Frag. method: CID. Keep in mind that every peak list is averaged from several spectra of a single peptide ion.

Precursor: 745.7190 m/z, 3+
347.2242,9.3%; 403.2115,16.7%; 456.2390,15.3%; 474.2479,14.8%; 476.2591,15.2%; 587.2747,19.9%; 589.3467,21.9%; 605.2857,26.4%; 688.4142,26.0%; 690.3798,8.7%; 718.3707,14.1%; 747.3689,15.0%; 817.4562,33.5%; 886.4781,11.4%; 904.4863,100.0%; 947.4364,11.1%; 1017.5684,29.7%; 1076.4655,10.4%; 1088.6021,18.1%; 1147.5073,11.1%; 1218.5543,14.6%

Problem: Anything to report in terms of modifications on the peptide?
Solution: No, there is none to report.

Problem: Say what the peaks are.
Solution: 347.22 y3 | 476.26 y4 | 589.35 y5 | 688.41 y6 | 817.46 y7 | 904.49 y8 | 1017.57 y9 | 1088.60 y10 | 403.21 b4 | 474.25 b5 | 605.29 b6 | 718.37 b7 | 947.44 b9 | 1076.47 b10 | 1147.51 b11 | 1218.55 b12 | 886.48 y8-H2O | 456.24 b5-H2O | 587.27 b6-H2O | 690.38 a7

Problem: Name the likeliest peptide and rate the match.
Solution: STLTAMINDEAAISEVIETVK
Assignment confidence: 99%

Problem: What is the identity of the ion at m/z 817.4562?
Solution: Assignment for m/z 817.4562: y7, i.e. the last 7 residues (EVIETVK), charge 1+.

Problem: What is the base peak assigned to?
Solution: The ion at m/z 904.4863 is y8, corresponding to the last 8 residues (SEVIETVK), charge 1+.